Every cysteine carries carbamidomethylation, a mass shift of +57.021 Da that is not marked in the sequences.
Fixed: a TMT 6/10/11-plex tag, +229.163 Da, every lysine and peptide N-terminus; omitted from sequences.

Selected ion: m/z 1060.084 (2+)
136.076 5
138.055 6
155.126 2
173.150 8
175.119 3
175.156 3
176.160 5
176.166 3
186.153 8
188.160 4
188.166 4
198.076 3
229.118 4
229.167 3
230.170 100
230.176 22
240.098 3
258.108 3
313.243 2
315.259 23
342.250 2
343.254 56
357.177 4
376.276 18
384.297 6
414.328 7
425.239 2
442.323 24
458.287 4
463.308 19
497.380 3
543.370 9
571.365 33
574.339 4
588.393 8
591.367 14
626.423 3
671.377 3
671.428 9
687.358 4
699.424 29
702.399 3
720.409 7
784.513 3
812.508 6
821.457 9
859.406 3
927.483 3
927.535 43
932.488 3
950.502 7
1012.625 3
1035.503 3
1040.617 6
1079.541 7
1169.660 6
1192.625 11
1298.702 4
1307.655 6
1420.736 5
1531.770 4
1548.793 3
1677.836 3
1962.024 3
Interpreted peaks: {"y1 +K": 376.276, "y2 +S": 463.308, "y3 +Q": 591.367, "y4 +E": 720.409, "y5 +T": 821.457, "y6 +E": 950.502, "y7 +E": 1079.541, "y8 +I": 1192.625, "y9 +D": 1307.655, "y10 +L": 1420.736, "y11 +Q": 1548.793, "y12 +E": 1677.836, "b1 +L": 343.254, "b2 +V": 442.323, "b3 +E": 571.365, "b4 +Q": 699.424, "b5 +L": 812.508, "b6 +D": 927.535, "b7 +I": 1040.617, "b8 +E": 1169.660, "b9 +E": 1298.702, "y3-NH3": 574.339, "y4-H2O": 702.399, "y6-H2O": 932.488, "y11-NH3": 1531.770, "a1": 315.259, "a2": 414.328, "a3": 543.370, "a4": 671.428, "a5": 784.513, "a7": 1012.625, "internal VE": 229.118, "internal EQ-H2O": 240.098, "internal EQ": 258.108, "internal VEQ": 357.177, "tag ion": 230.170}
First choice: LVEQLDIEETEQSK - 99%
PTMs: only the fixed ones
Calculated monoisotopic mass: 2118.1462 Da
Intensity explained: 79%
Cleavages seen: 13 of 13
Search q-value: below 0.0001
Protein: Small ribosomal subunit protein mS27 (MRPS27, Q92552)
Protein's organism: Homo sapiens
Measured neutral mass: 2118.153 Da
Stretches of unproven order: none

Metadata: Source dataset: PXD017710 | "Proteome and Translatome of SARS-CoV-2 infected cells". The analysed material came from Homo sapiens. Sample conditions: run type: fraction series; material: cells; fraction: 2. The protein sample was treated with trypsin for digestion. MS/MS on Q Exactive HF, fragmentation by HCD.